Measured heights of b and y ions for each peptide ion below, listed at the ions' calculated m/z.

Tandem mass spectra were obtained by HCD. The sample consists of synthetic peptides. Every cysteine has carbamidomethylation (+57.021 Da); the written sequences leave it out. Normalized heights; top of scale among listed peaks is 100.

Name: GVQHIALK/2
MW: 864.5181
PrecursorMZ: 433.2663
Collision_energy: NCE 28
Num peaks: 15
147.113 100 y1
157.097 30 b2
260.197 28 y2
285.156 13 b3
331.234 20 y3
355.221 29 y6^2
360.214 32 b7^2
404.756 14 y7^2
422.215 17 b4
444.318 14 y4
535.299 24 b5
581.377 57 y5
606.336 40 b6
709.436 68 y6
719.420 72 b7

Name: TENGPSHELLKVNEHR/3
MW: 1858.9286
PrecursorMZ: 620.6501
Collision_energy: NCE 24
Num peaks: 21
175.119 2 y1
231.098 29 b2
312.178 9 y2
327.670 1 y5^2
345.140 2 b3
391.717 4 y6^2
402.162 2 b4
504.801 3 y8^2
555.263 6 y4
603.809 4 b11^2
637.852 1 y10^2
653.344 4 b12^2
654.332 10 y5
729.894 22 y12^2
758.405 37 y13^2
774.886 6 b14^2
782.427 2 y6
815.426 100 y14^2
843.416 4 b15^2
879.948 1 y15^2
1078.516 7 b10

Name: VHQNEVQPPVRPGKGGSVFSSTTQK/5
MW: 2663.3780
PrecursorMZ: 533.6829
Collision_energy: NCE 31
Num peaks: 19
147.113 25 y1
237.135 15 b2
275.171 5 y2
304.643 16 b5^2
354.177 7 b6^2
365.193 9 b3
477.267 6 y4
479.236 8 b4
564.299 10 y5
578.316 18 y17^3
608.279 61 b5
610.667 100 y18^3
651.331 23 y6
707.347 21 b6
729.390 5 y21^3
798.399 13 y7
866.971 35 y17^2
897.468 8 y8
915.497 7 y18^2

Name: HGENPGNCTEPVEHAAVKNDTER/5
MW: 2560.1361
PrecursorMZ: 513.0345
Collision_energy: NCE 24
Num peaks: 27
175.119 2 y1
195.088 2 b2
268.117 8 b5^2
296.627 18 b6^2
324.130 2 b3
353.649 6 b7^2
381.691 3 y6^2
405.209 3 y3
433.664 11 b8^2
438.173 100 b4
466.743 2 y8^2
489.251 63 y13^3
502.262 4 y9^2
565.948 10 y15^3
570.791 7 y10^2
592.247 20 b6
619.292 28 y16^3
634.279 7 y5
635.313 12 y11^2
657.306 15 y17^3
676.313 4 y18^3
684.847 3 y12^2
706.290 8 b7
733.373 59 y13^2
762.374 3 y6
797.895 9 y14^2
848.418 12 y15^2

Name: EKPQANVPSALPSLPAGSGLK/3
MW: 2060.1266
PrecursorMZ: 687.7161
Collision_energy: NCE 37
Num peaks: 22
147.113 12 y1
159.113 2 y3^2
258.145 5 b2
260.197 6 y2
315.184 5 y7^2
317.218 7 y3
384.206 3 b7^2
404.250 5 y4
432.732 2 b8^2
461.272 18 y5
463.769 15 y10^2
483.256 14 b4
532.309 7 y6
554.293 4 b5
629.362 100 y7
668.336 6 b6
742.446 15 y8
767.405 19 b7
829.478 16 y9
926.531 61 y10
1022.527 12 b10
1135.611 2 b11

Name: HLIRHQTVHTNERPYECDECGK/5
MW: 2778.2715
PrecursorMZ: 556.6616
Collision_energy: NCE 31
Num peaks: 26
147.113 48 y1
204.134 49 y2
251.150 51 b2
260.671 17 b4^2
364.165 63 y3
374.881 42 b9^3
393.230 20 b6^2
408.563 14 b10^3
443.754 47 b7^2
446.578 15 b11^3
489.592 18 b12^3
493.208 62 y4
493.288 75 b8^2
561.818 68 b9^2
598.911 30 y14^3
608.234 46 y5
628.331 17 b15^3
671.345 76 b16^3
721.787 41 y11^2
763.031 56 b18^3
768.265 46 y6
778.809 74 y12^2
806.045 28 b19^3
829.333 100 y13^2
897.862 33 y14^2
985.569 16 b8

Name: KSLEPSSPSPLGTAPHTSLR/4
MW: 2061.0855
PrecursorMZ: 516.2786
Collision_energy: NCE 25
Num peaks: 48
175.119 1 y1
216.134 1 b2
229.634 1 b4^2
278.160 1 b5^2
288.203 1 y2
307.174 1 y5^2
321.676 1 b6^2
329.218 1 b3
355.701 6 y6^2
365.193 1 b7^2
375.235 1 y3
383.884 79 y11^3
391.219 2 y7^2
412.895 2 y12^3
413.719 3 b8^2
441.743 2 y8^2
445.246 40 y13^3
457.235 7 b9^2
458.261 11 b4
470.254 31 y9^2
474.256 5 y14^3
476.283 4 y4
503.267 4 y15^3
505.761 3 b10^2
526.796 17 y10^2
529.611 4 b16^3
535.618 4 y16^3
555.314 2 b5
562.303 1 b11^2
575.322 100 y11^2
592.304 1 b18^3
613.342 1 y5
618.838 16 y12^2
642.346 9 b6
645.337 1 y19^3
667.365 21 y13^2
710.394 13 y6
710.881 3 y14^2
729.378 43 b7
781.432 4 y7
793.912 1 b16^2
802.923 1 y16^2
826.430 1 b8
882.479 2 y8
913.463 20 b9
939.501 8 y9
1052.585 1 y10
1149.637 1 y11

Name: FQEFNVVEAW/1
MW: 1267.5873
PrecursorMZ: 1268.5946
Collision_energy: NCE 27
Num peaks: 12
205.097 5 y1
276.134 28 y2
405.177 41 y3
504.245 11 y4
552.245 14 b4
603.314 4 y5
666.288 22 b5
717.357 15 y6
765.357 100 b6
864.425 38 y7
993.468 22 y8
1064.505 30 b9

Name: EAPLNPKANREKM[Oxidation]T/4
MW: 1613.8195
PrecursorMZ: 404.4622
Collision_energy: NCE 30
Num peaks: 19
120.066 10 y1
201.087 5 b2
267.101 7 y2
364.194 12 y9^3
395.196 2 y3
397.695 1 y6^2
402.208 11 y10^3
411.229 10 b8^2
433.213 17 y7^2
439.903 18 y11^3
472.254 100 y12^3
497.261 15 y8^2
545.787 95 y9^2
602.809 59 y10^2
659.351 28 y11^2
794.383 5 y6
865.420 11 y7
993.515 2 y8
1090.567 2 y9

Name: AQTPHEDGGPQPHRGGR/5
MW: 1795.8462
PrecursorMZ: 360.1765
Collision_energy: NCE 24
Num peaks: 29
175.119 1 y1
200.103 6 b2
223.135 1 y4^2
227.130 4 y6^3
232.140 1 y2
289.162 1 y3
291.665 5 y5^2
301.151 1 b3
302.167 10 y8^3
321.174 2 y9^3
340.191 100 y6^2
378.523 1 y11^3
404.220 6 y7^2
421.538 1 y12^3
445.263 1 y4
447.191 2 b9^2
452.747 12 y8^2
467.224 6 y13^3
481.257 3 y9^2
495.717 1 b10^2
499.575 9 y14^3
509.768 5 y10^2
533.257 1 y15^3
567.282 2 y11^2
582.322 1 y5
631.803 3 y12^2
679.375 1 y6
700.332 1 y13^2
893.375 1 b9

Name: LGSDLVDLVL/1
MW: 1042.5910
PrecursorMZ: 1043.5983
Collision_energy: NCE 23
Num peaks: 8
373.172 3 b4
486.256 6 b5
558.350 2 y5
585.324 23 b6
671.434 1 y6
700.351 32 b7
813.435 69 b8
912.504 100 b9